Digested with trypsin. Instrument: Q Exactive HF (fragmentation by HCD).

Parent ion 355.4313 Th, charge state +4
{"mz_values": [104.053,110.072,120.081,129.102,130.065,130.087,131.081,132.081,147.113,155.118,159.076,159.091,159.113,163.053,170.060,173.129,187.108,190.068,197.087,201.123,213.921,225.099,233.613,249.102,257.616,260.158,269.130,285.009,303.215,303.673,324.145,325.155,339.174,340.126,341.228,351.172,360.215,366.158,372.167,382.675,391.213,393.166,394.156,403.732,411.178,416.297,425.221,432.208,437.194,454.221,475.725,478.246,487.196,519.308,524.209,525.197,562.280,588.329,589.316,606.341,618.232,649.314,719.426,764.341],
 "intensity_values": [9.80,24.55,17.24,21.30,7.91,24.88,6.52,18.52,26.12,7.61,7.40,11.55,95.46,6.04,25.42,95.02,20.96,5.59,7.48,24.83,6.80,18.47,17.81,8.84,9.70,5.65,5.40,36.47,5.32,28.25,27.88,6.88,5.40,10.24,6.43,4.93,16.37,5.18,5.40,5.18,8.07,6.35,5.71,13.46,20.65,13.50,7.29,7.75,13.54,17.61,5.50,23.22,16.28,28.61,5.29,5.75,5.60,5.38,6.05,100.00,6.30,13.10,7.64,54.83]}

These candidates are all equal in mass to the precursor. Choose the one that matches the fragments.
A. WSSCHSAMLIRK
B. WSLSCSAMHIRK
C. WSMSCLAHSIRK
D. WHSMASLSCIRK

Choose D, WHSMASLSCIRK. How many b and y ions match? 3 for A, 3 for B, 3 for C and 12 for D.

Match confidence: secure, 99%
Peaks accounted for: y1 (147.113), y2 (303.215), y3 (416.297), y4 (519.308), y4^2+ (260.158), y5 (606.341), y5^2+ (303.673), y6 (719.426), y6^2+ (360.215), y7^2+ (403.732), b2 (324.145), b3 (411.178), y1-H2O (129.102), y1-NH3 (130.087), y5-H2O (588.329), y5-NH3 (589.316), b3-H2O (393.166), b3-H2O^2+ (197.087), b4-H2O (524.209), precursor-NH3^4+ (351.172), immonium M (104.053), immonium H (110.072), immonium W (159.091)